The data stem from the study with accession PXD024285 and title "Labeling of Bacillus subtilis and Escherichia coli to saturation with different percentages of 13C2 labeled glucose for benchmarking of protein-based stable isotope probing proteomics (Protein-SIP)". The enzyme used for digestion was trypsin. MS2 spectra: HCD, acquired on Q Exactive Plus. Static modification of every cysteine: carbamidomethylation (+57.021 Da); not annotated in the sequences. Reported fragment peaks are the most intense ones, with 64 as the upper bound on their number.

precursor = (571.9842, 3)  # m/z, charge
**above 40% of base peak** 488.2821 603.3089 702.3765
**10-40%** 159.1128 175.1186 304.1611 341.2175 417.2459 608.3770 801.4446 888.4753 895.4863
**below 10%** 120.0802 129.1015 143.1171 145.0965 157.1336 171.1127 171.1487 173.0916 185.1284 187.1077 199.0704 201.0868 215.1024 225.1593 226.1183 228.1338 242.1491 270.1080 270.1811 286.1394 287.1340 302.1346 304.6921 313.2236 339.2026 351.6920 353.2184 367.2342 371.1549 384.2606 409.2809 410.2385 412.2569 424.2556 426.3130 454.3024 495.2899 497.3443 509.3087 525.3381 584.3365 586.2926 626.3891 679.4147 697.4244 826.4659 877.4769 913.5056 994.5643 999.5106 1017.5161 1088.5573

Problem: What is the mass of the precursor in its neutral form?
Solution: 1712.931 Da [(m/z − 1.00728) × 3].

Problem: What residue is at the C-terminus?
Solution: The residue is arginine (R).

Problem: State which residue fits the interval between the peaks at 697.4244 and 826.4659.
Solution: The two peaks differ by 129.0415; this matches glutamate (E), residue mass 129.0426.

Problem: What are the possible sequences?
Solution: LGVALATAESVVDAIER (high, 99%)

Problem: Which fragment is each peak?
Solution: 143.12 [a2], 145.10 [int. AT-CO], 157.13 [int. AL-CO], 159.11 [int. SV-CO], 171.11 [b2], 173.09 [int. AT], 175.12 [y1], 185.13 [int. AL], 187.11 [int. SV], 201.09 [int. AE], 215.10 [int. VD], 228.13 [int. GVA], 270.18 [b3], 286.14 [int. VDA], 287.13 [y2-NH3], 302.13 [int. TAE], 304.16 [y2], 313.22 [a4], 341.22 [b4], 351.69 [y6 2+], 417.25 [y3], 454.30 [b5], 488.28 [y4], 497.34 [a6], 525.34 [b6], 603.31 [y5], 608.38 [b7-H2O], 626.39 [b7], 679.41 [b8-H2O], 697.42 [b8], 702.38 [y6], 801.44 [y7], 826.47 [b9], 888.48 [y8], 895.49 [b10-H2O], 913.51 [b10], 994.56 [b11-H2O], 999.51 [y9-H2O], 1017.52 [y9], 1088.56 [y10]

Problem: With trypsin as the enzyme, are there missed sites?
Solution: No site was missed.

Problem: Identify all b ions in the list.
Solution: b2, b3, b4, b5, b6, b7, b8, b9 and b10.

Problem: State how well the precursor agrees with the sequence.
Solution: Error -0.1 ppm vs. calculated m/z 571.9842.

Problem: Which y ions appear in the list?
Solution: y1, y2, y3, y4, y5, y6, y7, y8, y9 and y10.